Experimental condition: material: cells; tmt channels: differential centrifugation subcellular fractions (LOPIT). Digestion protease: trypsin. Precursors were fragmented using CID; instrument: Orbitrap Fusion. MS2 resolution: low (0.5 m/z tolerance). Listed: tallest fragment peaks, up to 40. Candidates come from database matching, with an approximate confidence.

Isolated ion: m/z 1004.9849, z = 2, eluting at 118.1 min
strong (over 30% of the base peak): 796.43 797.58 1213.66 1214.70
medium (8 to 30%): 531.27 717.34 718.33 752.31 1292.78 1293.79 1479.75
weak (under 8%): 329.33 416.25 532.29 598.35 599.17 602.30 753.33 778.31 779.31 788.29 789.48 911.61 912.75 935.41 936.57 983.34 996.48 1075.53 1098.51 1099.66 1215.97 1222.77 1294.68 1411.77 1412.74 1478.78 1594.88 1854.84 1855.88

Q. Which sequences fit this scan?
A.
1. (tmt)-WDADAFYDPTPATPGR - 99%

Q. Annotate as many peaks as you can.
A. 796.43 is y8, 1213.66 is b8, 797.58 is y8 isotope, 717.34 is b4, 531.27 is b2, 1292.78 is y12 or b9-H2O, 718.33 is b4 isotope, 779.31 is y8-NH3, 788.29 is b5, 935.41 is b6, 778.31 is y8-H2O, 598.35 is y6, 1478.78 is y14, 1098.51 is b7, 789.48 is b5 isotope, 329.33 is y3, 416.25 is b1, 911.61 is y9, 532.29 is b2 isotope, 602.30 is b3, 1411.77 is b10, 912.75 is y9 isotope

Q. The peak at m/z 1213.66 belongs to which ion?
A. Ion: b8. m/z: 1213.66. Corresponds to the first 8 residues (WDADAFYD), charge 1+.

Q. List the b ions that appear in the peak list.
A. b1, b2, b3, b4, b5, b6, b7, b8 and b10.

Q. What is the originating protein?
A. 6-deoxyerythronolide-B synthase EryA1 (PAPYR_2110, A0ABQ8UUU9), residues 777 to 792.

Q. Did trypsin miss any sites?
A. Zero.